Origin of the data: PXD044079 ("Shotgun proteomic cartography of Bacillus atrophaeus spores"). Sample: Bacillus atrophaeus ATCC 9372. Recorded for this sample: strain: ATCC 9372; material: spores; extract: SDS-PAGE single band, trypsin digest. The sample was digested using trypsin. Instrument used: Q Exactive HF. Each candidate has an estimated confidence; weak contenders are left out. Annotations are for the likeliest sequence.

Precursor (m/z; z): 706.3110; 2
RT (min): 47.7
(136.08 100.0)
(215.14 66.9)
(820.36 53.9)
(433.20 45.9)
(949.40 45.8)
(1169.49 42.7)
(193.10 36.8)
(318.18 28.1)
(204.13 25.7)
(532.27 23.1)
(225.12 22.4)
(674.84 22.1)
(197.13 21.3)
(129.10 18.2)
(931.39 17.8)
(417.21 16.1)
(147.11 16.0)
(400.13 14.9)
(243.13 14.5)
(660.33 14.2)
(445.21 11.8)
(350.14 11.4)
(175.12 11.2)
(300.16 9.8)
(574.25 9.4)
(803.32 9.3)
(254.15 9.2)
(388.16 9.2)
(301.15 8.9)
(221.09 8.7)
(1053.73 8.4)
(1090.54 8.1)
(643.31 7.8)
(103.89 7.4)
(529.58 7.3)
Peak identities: 129.10 = y1-H2O | 136.08 = imm(Y) | 147.11 = y1 | 193.10 = int GY-CO | 204.13 = y2 | 215.14 = a2 | 221.09 = int GY | 225.12 = b2-H2O | 243.13 = b2 | 300.16 = b3 | 301.15 = y3-NH3 | 318.18 = y3 | 350.14 = int GYE | 388.16 = int C[+57.0215]QV | 433.20 = y4 | 445.21 = b4-H2O | 532.27 = y5 | 574.25 = b5-H2O | 643.31 = y6-NH3 | 660.33 = y6 | 803.32 = y7-NH3 | 820.36 = y7 | 931.39 = y8-H2O | 949.40 = y8 | 1169.49 = y10
ID: ELGYEC[+57.0215]QVDNGK
Chance of being right: 0.99
Formula: C58H90N16O23S
Mass error: -0.8 ppm
Intensity explained: 84%
Cleavages seen: 10 of 11
From protein: Methylase with RNA interaction domain (BATR1942_08940, A0ABM5LXW3)
Position in protein: 24-35
Species: Bacillus atrophaeus